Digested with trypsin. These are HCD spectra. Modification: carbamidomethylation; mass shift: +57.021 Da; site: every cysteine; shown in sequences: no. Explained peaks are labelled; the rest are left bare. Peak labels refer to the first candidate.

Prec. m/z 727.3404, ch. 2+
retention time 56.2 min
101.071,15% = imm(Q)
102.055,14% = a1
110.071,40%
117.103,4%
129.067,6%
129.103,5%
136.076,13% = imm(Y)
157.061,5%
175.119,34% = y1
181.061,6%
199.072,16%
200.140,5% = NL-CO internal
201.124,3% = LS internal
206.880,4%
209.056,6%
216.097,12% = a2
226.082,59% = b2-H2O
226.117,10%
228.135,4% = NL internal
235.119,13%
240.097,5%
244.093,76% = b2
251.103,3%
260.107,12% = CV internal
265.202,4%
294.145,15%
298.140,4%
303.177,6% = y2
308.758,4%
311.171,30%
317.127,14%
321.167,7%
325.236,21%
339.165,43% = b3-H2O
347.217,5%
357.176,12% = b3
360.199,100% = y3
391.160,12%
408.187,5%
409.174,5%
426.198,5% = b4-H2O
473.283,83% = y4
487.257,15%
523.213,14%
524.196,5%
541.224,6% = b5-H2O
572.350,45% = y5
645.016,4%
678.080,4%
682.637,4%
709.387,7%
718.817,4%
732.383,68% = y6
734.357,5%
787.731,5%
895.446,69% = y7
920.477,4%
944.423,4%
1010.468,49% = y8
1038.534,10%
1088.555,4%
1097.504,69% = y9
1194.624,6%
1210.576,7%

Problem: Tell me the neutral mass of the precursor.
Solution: Multiplying (m/z − 1.00728) by 2 gives a neutral mass of 1452.666 Da.

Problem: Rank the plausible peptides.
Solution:
* ENLSDYCVLGQR	99%

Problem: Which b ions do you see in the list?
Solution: b2 and b3.

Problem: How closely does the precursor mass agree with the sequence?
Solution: We calculate m/z 727.3406, so the error is -0.3 ppm.

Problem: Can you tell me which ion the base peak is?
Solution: m/z 360.199 is labelled y3, which refers to the last 3 residues (GQR), charge 1+.

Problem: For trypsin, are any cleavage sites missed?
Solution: It has none.